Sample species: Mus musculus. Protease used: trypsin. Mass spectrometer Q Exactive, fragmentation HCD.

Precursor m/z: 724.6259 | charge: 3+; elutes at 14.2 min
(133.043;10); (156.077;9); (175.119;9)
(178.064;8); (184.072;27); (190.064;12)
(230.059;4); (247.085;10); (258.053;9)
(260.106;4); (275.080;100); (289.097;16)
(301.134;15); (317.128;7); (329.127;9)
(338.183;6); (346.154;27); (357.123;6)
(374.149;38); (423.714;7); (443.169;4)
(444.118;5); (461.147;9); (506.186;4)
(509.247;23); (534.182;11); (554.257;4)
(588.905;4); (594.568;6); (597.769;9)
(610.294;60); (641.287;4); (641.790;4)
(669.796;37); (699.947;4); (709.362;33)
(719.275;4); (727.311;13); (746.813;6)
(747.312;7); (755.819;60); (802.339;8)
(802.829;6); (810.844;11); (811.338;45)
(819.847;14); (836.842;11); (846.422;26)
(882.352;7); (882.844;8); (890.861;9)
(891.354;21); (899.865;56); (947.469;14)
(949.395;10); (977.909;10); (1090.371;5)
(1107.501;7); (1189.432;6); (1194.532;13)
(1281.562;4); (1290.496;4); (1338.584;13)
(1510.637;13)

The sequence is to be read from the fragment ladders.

The precursor at m/z 724.6259, charge 3+, has a neutral mass of 2170.856 Da.

The y-ion series, read from the C-terminus, with a start of 19.018 (water plus a proton):
y1 175.119: +156.101 = R
y2 338.183: +163.064 = Y
y4 509.247: +171.064 = a gap consistent with G + N
y5 610.294: +101.047 = T
y6 709.362: +99.068 = V
y7 846.422: +137.060 = H
y8 947.469: +101.047 = T
y9 1107.501: +160.032 = C(+57.02)
y10 1194.532: +87.031 = S
y11 1281.562: +87.030 = S
y12 1338.584: +57.022 = G
y14 1510.637: +172.053 = a gap consistent with D + G
Taking the last y ion from MH+ leaves 661.23 = a gap, not read here

Starting from a proton (1.007), the b series reads from the N-terminus:
b2 275.080: +274.073 = a gap consistent with C(+57.02) + N
b3 374.149: +99.069 = V
b4 534.182: +160.033 = C(+57.02)

Given the precursor mass, the b ion at 534.182 and the y ion at 1510.637 break bonds that are 128.05 apart: Q

That gives <274.073>VC[Carbamidomethyl]Q<172.053>GSSC[Carbamidomethyl]THVT<171.064>YR; these steps do not settle the rest.

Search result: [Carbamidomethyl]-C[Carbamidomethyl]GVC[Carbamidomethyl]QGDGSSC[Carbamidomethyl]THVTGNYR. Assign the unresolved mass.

274.073 = [Carbamidomethyl]-C[Carbamidomethyl]G (calculated 274.074)
172.053 = GD (calculated 172.048)
171.064 = GN (calculated 171.064)
Calculated mass 2170.858 Da; observed 2170.856 Da.

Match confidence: 0.90
Annotation: 133.043 -> immonium C(cam), 175.119 -> y1, 190.064 -> a1, 247.085 -> a2, 260.106 -> int(VC[Carbamidomethyl]), 275.080 -> b2, 289.097 -> int(C[Carbamidomethyl]Q), 317.128 -> int(GVC[Carbamidomethyl]), 338.183 -> y2, 346.154 -> a3, 374.149 -> b3, 423.714 -> y7(2+), 461.147 -> int(C[Carbamidomethyl]QGD), 506.186 -> a4, 509.247 -> y4, 534.182 -> b4, 554.257 -> y9(2+), 597.769 -> y10(2+), 610.294 -> y5, 641.287 -> y11(2+), 641.790 -> y11(2+)+i, 669.796 -> y12(2+), 709.362 -> y6, 727.311 -> y13(2+), 746.813 -> y14-H2O(2+), 747.312 -> y14-NH3(2+), 755.819 -> y14(2+), 810.844 -> y15-H2O(2+), 811.338 -> y15-NH3(2+), 819.847 -> y15(2+), 846.422 -> y7, 890.861 -> y16-H2O(2+), 891.354 -> y16-NH3(2+), 899.865 -> y16(2+), 947.469 -> y8, 949.395 -> y17(2+), 977.909 -> y18(2+), 1107.501 -> y9, 1194.532 -> y10, 1281.562 -> y11, 1338.584 -> y12, 1510.637 -> y14